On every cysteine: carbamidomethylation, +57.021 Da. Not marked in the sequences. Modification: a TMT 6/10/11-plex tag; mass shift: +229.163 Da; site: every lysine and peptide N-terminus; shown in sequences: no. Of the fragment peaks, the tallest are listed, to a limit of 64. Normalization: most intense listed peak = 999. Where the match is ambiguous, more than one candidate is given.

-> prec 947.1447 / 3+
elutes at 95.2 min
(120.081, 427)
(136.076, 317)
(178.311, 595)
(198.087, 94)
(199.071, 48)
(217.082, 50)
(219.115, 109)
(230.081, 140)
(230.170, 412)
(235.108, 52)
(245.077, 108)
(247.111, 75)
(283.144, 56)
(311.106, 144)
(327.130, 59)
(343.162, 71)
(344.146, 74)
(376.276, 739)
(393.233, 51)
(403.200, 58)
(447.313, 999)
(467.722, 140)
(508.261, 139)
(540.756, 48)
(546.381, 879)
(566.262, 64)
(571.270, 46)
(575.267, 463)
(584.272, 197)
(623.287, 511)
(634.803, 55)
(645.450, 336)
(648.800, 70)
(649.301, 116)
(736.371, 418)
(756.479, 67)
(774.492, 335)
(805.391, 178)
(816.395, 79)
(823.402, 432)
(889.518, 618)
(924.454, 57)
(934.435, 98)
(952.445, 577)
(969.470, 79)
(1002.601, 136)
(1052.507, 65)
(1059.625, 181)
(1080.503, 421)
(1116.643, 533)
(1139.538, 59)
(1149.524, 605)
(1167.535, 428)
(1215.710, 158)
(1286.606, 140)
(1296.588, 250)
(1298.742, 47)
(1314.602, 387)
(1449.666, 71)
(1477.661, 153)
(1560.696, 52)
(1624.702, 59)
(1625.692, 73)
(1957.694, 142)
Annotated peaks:
immonium F	120.08
immonium Y	136.08
internal SE-H2O	199.07
internal SE	217.08
internal M(+15.99)V-CO	219.12
tag ion	230.17
internal SF	235.11
internal DE	245.08
internal M(+15.99)V	247.11
internal YM(+15.99)	311.11
internal GGID	343.16
internal DDL	344.15
y1+	376.28
b1+	393.23
y2+	447.31
b2+	508.26
y3+	546.38
b3+	623.29
y4+	645.45
b4+	736.37
y5-H2O+	756.48
y5+	774.49
b5-H2O+	805.39
y20+++	816.40
b5+	823.40
y6+	889.52
a6+	924.45
b6-H2O+	934.44
b6+	952.45
y7+	1002.60
a7+	1052.51
y8+	1059.63
b7+	1080.50
y9+	1116.64
a8+	1139.54
b8-H2O+	1149.52
b8+	1167.54
y10+	1215.71
a9+	1286.61
b9-H2O+	1296.59
y11-CH4SO+	1298.74
b9+	1314.60
a10+	1449.67
b10+	1477.66
b11-CH4SO+	1560.70
b11+	1624.70
b11+ isotope	1625.69
Proposed peptide: YDDLSEQSFYM(+15.99)VGGIDEVVAK [confident]
Bond coverage: 20 of 20; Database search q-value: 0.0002; Residues whose order the peaks leave open: none

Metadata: Sample species: Arabidopsis thaliana. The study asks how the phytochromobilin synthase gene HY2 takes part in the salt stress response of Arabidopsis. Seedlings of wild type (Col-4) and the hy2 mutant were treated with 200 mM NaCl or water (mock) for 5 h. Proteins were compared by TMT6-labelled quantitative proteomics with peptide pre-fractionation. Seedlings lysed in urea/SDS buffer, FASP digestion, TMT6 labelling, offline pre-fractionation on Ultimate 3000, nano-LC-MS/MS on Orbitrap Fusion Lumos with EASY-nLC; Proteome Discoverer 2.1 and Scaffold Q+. Conditions of this sample: strain: Col-4; material: seedlings; genotype: wild type; medium: half-strength Murashige and Skoog, 1% sucrose, agar; fraction: 5. The sample was digested using trypsin. For these measurements the instrument was Orbitrap Fusion Lumos and fragmentation was done by HCD.